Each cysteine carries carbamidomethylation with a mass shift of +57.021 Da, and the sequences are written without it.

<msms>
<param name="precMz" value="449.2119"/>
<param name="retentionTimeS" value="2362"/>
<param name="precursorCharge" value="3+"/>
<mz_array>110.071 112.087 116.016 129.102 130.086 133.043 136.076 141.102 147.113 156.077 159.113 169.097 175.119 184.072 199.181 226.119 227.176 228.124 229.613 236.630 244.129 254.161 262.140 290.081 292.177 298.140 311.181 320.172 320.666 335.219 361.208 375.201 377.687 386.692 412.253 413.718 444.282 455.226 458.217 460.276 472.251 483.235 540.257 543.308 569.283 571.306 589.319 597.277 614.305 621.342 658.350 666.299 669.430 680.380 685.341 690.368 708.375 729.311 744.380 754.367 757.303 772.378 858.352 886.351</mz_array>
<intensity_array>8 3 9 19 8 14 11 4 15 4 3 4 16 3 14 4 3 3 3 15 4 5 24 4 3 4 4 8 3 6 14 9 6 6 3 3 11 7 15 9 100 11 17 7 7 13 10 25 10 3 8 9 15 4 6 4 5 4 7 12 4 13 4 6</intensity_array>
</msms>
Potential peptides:
1. RYYGGCEVVDK (confidence 0.99)
Modified residues: only the fixed ones
Molecular formula: C58H88N16O19S
Calculated mass: 1344.6132 Da
Bond coverage: 9 of 10
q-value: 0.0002
Labelled peaks:
- 147.113: y1
- 262.140: y2
- 361.208: y3
- 460.276: y4
- 589.319: y5
- 320.172: b2
- 483.235: b3
- 540.257: b4
- 597.277: b5
- 757.303: b6
- 886.351: b7
- 129.102: y1-H2O
- 130.086: y1-NH3
- 244.129: y2-H2O
- 571.306: y5-H2O
- 292.177: a2
- 569.283: a5
- 729.311: a6
- 858.352: a7
- 112.087: Imm-R-NH3
- 133.043: Imm-C(cam)
- 136.076: Imm-Y
Probable second peptide in the scan: RPGM(ox)INSVPAER (3+, m/z 448.23): y1 175.119, b2 254.161, b3 311.181, y3 375.201, b4 458.217, y4 472.251, y6 658.350, b6 685.341, b7 772.378

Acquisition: enzyme=trypsin. Setup: Orbitrap Exploris 480, HCD.